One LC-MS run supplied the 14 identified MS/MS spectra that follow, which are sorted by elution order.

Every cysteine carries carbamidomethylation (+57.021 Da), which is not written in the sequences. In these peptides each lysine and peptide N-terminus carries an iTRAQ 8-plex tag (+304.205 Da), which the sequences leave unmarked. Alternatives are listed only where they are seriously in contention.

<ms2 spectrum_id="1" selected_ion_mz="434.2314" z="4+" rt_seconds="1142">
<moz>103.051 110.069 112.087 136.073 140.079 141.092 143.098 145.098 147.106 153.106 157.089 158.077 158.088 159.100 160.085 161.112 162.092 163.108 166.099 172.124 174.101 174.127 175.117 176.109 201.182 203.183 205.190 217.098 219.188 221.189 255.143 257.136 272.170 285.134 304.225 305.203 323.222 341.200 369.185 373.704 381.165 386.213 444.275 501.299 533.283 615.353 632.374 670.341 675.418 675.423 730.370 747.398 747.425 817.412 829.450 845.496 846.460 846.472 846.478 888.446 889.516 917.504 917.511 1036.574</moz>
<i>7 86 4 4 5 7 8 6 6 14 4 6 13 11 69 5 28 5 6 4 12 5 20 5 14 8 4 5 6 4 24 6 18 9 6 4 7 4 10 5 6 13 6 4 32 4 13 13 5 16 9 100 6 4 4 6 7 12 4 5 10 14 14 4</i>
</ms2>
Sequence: RGNDVAFHFNPR - high, 99%
Peak assignments: 175.117 y1, 272.170 y2, 386.213 y3, 533.283 y4, 670.341 y5, 817.412 y6, 888.446 y7, 632.374 b3, 747.398 b4, 846.472 b5, 917.511 b6, 255.143 y2-NH3, 369.185 y3-NH3, 501.299 b2-NH3, 615.353 b3-NH3, 730.370 b4-NH3, 829.450 b5-NH3, 889.516 a6, 285.134 int. FH, 110.069 immonium H, 112.087 immonium R-NH3

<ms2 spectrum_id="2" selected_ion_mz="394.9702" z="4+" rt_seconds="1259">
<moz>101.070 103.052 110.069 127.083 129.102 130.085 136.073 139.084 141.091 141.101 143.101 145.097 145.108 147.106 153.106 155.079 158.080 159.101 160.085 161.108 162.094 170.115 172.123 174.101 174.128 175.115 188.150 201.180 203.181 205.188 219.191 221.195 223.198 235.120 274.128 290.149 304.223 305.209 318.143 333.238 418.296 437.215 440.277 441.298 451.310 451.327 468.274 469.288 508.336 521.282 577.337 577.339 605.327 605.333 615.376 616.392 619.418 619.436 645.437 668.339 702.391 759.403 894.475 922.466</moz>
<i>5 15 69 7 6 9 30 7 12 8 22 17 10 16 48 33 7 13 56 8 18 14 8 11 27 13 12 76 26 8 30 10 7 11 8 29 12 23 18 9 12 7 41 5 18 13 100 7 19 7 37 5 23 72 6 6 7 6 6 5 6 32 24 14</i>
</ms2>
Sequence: YHPGYFGK - high, 99%
Peak assignments: 451.310 y1, 508.336 y2, 468.274 b1, 605.333 b2, 702.391 b3, 759.403 b4, 922.466 b5, 440.277 a1, 577.339 a2, 894.475 a5, 318.143 int. PGY, 110.069 immonium H, 136.073 immonium Y, 305.209 cleaved tag

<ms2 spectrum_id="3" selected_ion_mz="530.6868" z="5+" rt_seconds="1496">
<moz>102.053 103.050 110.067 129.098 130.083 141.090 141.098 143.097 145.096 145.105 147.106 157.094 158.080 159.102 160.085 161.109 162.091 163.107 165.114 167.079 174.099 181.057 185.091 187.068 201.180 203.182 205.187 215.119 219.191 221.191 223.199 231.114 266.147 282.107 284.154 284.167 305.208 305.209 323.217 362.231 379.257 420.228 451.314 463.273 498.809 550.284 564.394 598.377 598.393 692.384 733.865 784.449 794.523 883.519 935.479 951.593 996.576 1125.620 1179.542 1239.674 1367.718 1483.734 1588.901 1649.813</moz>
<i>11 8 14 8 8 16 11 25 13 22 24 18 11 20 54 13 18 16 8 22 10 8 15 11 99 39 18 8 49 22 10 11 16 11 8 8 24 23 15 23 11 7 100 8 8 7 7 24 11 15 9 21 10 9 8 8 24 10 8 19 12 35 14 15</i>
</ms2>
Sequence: GKSDENEDPSVVGEFK - high, 99%
Peak assignments: 451.314 y1, 598.393 y2, 784.449 y4, 883.519 y5, 362.231 b1, 794.523 b2, 996.576 b4, 498.809 b4²⁺, 1125.620 b5, 1239.674 b6, 1483.734 b8, 733.865 b8-NH3²⁺, 1649.813 b10-H2O, 102.053 immonium E, 305.209 cleaved tag

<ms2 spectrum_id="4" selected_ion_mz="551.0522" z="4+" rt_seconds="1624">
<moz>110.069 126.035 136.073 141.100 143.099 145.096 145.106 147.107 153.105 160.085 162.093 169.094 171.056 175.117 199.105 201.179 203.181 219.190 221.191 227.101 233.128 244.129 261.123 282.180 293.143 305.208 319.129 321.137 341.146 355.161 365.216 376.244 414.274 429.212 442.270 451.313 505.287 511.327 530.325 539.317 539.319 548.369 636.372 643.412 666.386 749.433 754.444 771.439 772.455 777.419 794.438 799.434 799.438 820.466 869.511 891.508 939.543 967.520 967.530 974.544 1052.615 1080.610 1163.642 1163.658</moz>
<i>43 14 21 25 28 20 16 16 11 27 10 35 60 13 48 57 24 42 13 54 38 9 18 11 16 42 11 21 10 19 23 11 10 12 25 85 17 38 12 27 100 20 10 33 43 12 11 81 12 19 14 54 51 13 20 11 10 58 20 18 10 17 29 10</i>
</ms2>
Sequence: HHLGAATPENPEIELLR - fairly high, 90%
Peak assignments: 175.117 y1, 530.325 y4, 643.412 y5, 772.455 y6, 869.511 y7, 442.270 b1, 749.433 b4, 820.466 b5, 891.508 b6, 754.444 y6-H2O, 974.544 b7-H2O, 414.274 a1, 110.069 immonium H

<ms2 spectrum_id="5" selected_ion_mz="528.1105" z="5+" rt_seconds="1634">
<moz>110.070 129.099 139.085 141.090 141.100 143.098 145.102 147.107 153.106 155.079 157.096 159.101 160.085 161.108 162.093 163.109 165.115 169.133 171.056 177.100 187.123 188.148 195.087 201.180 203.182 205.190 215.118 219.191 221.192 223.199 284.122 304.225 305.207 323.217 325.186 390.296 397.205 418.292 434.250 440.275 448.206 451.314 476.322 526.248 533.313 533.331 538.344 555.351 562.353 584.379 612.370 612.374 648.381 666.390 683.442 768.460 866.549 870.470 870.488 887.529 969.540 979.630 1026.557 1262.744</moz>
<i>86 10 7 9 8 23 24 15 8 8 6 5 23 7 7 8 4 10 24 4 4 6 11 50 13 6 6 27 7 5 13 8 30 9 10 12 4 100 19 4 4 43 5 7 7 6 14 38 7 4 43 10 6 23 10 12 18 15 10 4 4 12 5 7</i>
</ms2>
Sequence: EKLPGELEPVQAAQSK - fairly high, 90%
Peak assignments: 451.314 y1, 538.344 y2, 434.250 b1, 866.549 b2, 979.630 b3, 1262.744 b6, 305.207 cleaved tag

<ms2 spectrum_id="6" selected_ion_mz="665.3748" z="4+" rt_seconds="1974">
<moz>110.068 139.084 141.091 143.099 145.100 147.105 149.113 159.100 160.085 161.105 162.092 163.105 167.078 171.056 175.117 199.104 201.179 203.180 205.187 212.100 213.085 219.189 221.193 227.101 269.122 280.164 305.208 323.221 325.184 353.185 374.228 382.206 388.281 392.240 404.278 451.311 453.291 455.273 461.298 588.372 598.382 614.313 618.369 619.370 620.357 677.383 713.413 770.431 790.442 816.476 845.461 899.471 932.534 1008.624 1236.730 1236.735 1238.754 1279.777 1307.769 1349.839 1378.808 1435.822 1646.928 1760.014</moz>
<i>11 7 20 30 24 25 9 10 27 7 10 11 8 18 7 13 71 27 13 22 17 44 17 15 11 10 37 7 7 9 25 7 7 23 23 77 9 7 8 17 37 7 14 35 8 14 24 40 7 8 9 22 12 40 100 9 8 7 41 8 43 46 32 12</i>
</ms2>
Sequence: VKGDLDAAGPNLEGDFK - high, 99%
Peak assignments: 451.311 y1, 598.382 y2, 713.413 y3, 770.431 y4, 899.471 y5, 404.278 b1, 1008.624 b4, 1236.735 b6, 1307.769 b7, 1378.808 b8, 1435.822 b9, 1646.928 b11, 1760.014 b12, 1279.777 a7, 269.122 int. GPN, 325.184 int. PNL, 382.206 int. GPNL

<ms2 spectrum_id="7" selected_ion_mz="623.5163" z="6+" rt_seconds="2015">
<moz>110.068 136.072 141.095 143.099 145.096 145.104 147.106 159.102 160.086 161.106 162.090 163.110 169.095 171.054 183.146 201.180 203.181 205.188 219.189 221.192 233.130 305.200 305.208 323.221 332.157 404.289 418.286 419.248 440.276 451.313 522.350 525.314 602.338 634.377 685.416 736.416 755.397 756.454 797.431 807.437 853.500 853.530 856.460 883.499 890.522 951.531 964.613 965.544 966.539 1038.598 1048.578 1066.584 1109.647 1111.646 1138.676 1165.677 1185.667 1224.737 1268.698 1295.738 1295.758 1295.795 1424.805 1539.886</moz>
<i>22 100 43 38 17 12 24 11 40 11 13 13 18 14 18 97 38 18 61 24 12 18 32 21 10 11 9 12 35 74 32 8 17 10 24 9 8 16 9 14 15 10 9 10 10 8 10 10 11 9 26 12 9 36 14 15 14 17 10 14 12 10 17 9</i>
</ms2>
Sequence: SGKTELAEPIAIRPTSETVMYPAYAK - fairly high, 90%
Peak assignments: 451.313 y1, 522.350 y2, 685.416 y3, 756.454 y4, 853.500 y5, 1111.646 b5, 1224.737 b6, 1295.758 b7, 1424.805 b8, 136.072 immonium Y, 305.208 cleaved tag

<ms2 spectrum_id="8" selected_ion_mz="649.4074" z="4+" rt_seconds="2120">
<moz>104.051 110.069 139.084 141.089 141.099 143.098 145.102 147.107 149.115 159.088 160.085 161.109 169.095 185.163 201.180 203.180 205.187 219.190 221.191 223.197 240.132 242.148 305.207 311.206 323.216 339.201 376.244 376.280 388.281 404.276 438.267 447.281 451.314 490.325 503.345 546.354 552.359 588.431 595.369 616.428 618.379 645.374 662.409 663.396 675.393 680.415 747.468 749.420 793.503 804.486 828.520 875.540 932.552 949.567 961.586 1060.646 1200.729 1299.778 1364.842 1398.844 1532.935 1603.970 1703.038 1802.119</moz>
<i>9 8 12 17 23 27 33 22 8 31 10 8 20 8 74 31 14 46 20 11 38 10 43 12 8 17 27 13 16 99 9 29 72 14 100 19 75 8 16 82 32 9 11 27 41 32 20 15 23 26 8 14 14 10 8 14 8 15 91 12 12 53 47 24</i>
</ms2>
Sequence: VVIMGAGKPAAVVLQTK - high, 99%
Peak assignments: 451.314 y1, 552.359 y2, 680.415 y3, 793.503 y4, 404.276 b1, 503.345 b2, 616.428 b3, 747.468 b4, 804.486 b5, 932.552 b7, 1364.842 b8, 1532.935 b10, 1603.970 b11, 1703.038 b12, 1802.119 b13, 662.409 y3-H2O, 663.396 y3-NH3, 376.280 a1, 588.431 a3, 169.095 int. PA, 240.132 int. PAA, 242.148 int. LQ, 339.201 int. PAAV, 438.267 int. PAAVV, 490.325 int. GK, 618.379 int. GAGK, 104.051 immonium M, 305.207 cleaved tag

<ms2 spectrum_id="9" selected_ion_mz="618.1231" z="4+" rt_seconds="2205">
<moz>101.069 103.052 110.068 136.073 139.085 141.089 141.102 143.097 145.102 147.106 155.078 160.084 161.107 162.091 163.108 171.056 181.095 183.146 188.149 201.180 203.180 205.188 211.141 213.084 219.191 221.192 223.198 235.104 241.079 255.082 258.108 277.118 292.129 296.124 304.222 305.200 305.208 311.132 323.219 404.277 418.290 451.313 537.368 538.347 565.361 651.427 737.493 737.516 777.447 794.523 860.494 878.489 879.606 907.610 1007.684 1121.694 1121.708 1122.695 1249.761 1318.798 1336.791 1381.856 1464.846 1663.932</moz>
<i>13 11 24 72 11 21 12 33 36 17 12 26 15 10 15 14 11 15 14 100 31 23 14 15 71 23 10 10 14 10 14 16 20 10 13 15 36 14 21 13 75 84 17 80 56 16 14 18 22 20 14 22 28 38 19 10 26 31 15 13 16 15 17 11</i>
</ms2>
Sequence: LFPDTPLALEANKK - fairly high, 90%
Peak assignments: 451.313 y1, 1381.856 y7, 418.290 b1, 565.361 b2, 777.447 b4, 878.489 b5, 860.494 b5-H2O, 537.368 a2, 305.208 cleaved tag

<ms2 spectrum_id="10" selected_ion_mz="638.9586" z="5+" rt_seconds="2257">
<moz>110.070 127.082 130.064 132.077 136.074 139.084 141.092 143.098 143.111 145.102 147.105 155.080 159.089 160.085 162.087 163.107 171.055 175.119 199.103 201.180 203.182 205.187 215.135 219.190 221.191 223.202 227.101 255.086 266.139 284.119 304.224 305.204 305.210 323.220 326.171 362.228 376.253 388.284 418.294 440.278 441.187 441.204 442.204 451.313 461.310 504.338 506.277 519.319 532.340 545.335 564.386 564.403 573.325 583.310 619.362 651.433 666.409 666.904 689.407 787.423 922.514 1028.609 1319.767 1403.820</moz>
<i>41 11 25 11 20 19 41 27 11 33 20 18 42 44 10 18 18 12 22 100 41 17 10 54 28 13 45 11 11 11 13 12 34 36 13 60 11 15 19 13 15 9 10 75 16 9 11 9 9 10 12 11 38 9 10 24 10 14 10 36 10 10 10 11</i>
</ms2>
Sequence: GPNVDIKAPEVDVQGPEWSLK - fairly high, 90%
Peak assignments: 451.313 y1, 564.403 y2, 651.433 y3, 362.228 b1, 573.325 b3, 787.423 b5, 666.904 b7²⁺, 1403.820 b8, 922.514 b12²⁺, 545.335 a3, 326.171 int. PEV, 159.089 immonium W, 305.210 cleaved tag

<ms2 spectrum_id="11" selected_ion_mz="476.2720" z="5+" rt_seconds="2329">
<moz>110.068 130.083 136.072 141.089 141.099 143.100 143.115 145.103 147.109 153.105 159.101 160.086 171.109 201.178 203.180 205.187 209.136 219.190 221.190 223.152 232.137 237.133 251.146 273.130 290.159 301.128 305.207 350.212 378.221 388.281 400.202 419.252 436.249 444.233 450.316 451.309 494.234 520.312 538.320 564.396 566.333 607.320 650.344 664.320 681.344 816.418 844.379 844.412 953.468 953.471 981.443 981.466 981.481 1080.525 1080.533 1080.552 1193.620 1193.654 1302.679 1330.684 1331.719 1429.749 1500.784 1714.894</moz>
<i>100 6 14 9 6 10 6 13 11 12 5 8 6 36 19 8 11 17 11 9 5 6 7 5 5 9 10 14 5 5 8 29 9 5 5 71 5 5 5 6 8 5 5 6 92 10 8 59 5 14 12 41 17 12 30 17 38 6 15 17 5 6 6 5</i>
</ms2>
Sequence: NFDYHVLHVAVDVIK - high, 99%
Peak assignments: 564.396 y2, 419.252 b1, 566.333 b2, 681.344 b3, 844.412 b4, 981.466 b5, 1080.533 b6, 1193.620 b7, 1330.684 b8, 444.233 b8³⁺, 1429.749 b9, 1500.784 b10, 1714.894 b12, 664.320 b3-NH3, 538.320 a2, 816.418 a4, 953.471 a5, 1302.679 a8, 237.133 int. HV, 301.128 int. YH, 110.068 immonium H

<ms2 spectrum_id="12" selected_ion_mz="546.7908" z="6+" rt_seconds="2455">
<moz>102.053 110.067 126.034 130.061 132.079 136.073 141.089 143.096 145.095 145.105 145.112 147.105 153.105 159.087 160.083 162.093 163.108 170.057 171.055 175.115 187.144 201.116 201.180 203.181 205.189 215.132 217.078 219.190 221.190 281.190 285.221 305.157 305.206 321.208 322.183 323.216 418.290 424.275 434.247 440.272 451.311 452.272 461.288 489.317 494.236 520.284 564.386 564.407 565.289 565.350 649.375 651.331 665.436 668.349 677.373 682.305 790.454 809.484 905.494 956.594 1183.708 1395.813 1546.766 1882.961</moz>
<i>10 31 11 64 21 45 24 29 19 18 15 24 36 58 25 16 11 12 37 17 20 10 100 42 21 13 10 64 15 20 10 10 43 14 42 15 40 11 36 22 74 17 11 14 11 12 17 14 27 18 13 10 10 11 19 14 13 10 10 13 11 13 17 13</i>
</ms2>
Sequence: EMYKTDLEKDIISDTSGDFR - fairly high, 90%
Peak assignments: 175.115 y1, 322.183 y2, 494.236 y4, 682.305 y6, 434.247 b1, 565.289 b2, 305.157 y2-NH3, 1882.961 y14-NH3, 102.053 immonium E, 136.073 immonium Y, 305.206 cleaved tag

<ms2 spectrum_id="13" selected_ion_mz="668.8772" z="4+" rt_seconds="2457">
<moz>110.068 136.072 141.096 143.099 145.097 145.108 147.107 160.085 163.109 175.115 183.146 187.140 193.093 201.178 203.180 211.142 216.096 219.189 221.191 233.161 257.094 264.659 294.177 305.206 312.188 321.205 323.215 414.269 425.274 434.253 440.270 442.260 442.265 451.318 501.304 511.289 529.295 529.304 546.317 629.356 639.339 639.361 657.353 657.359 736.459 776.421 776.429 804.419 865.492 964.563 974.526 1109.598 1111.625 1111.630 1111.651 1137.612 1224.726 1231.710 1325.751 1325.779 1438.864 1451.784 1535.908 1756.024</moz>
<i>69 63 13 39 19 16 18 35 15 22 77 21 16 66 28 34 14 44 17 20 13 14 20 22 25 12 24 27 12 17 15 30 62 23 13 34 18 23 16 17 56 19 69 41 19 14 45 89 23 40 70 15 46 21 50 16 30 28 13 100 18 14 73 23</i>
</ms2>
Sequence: HSQFIGYPITLFVEKER - high, 99%
Peak assignments: 736.459 y3, 865.492 y4, 964.563 y5, 1111.651 y6, 1224.726 y7, 1325.779 y8, 1438.864 y9, 1535.908 y10, 1756.024 y12, 442.265 b1, 529.304 b2, 657.359 b3, 804.419 b4, 974.526 b6, 1137.612 b7, 511.289 b2-H2O, 639.361 b3-H2O, 414.269 a1, 501.304 a2, 629.356 a3, 1109.598 a7, 425.274 int. PITL

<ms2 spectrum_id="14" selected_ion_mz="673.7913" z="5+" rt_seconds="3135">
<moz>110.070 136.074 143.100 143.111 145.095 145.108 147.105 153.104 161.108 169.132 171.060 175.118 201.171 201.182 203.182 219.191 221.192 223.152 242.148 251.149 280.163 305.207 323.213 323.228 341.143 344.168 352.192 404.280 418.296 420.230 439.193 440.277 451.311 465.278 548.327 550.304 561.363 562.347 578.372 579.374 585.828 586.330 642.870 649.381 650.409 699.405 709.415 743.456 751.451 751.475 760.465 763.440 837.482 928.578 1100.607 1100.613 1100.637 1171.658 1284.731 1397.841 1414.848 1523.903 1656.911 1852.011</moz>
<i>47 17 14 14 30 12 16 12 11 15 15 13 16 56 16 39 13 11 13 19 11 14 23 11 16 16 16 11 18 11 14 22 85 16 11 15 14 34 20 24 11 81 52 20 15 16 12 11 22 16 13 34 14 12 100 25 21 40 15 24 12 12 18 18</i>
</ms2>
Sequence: RWLPAGDALLQMITIHLPSPVTAQK - high, 99%
Peak assignments: 451.311 y1, 579.374 y2, 650.409 y3, 751.451 y4, 760.465 b3, 928.578 b5, 1100.613 b7, 1171.658 b8, 586.330 b8²⁺, 1284.731 b9, 642.870 b9²⁺, 1397.841 b10, 699.405 b10²⁺, 763.440 b11²⁺, 1656.911 b12, 561.363 y2-H2O, 562.347 y2-NH3, 743.456 b3-NH3, 223.152 int. IH-CO, 242.148 int. LQ, 251.149 int. IH, 341.143 int. PAGD, 465.278 int. ITIH, 110.070 immonium H

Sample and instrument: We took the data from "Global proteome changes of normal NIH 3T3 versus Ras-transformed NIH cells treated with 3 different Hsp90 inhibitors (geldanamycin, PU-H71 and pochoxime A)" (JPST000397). The sample under study is from Mus musculus. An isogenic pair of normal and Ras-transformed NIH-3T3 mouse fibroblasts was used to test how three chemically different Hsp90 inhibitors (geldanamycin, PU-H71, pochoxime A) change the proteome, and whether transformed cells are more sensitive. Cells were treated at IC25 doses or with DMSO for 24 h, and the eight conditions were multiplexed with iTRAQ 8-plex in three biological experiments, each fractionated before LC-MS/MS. Experimental condition: material: cultured fibroblast cells; time: 24 h treatment; medium: DMEM with 10% fetal bovine serum; mixed in run: normal NIH-3T3 and Ras-transformed NIH-3T3 cells treated with vehicle (DMSO), geldanamycin, PU-H71 or pochoxime A. The protease used was trypsin. Acquisition was done on TripleTOF 5600.